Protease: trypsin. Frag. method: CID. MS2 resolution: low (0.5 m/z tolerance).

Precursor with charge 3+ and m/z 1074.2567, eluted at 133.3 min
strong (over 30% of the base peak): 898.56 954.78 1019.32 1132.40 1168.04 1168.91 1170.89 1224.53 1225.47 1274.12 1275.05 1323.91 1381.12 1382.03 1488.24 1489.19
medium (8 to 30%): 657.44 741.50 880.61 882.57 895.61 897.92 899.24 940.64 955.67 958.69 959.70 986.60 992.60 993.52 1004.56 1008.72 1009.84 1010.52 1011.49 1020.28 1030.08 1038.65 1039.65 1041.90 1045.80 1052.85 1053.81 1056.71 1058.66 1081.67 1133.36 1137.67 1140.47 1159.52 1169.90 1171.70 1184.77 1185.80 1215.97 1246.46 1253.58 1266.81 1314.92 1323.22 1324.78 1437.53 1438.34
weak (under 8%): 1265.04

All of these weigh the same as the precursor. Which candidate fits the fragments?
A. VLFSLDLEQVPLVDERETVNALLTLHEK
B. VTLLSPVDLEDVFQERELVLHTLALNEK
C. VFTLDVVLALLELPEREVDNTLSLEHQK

Option C, VFTLDVVLALLELPEREVDNTLSLEHQK.

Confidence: 99%
Marked peaks: {"741.50": "y6", "897.92": "y15^2+", "940.64": "b9-18", "954.78": "y16^2+", "958.69": "b9", "959.70": "b9 isotope", "992.60": "y26^3+", "1019.32": "y17^2+ or b18^2+", "1053.81": "b10-18", "1132.40": "y19^2+", "1168.04": "y20^2+", "1184.77": "y10 or b11", "1224.53": "y21^2+", "1265.04": "y22-18^2+", "1266.81": "y11-17", "1274.12": "y22^2+", "1323.22": "y23^2+", "1381.12": "y24^2+", "1437.53": "y25^2+", "1488.24": "y26^2+"}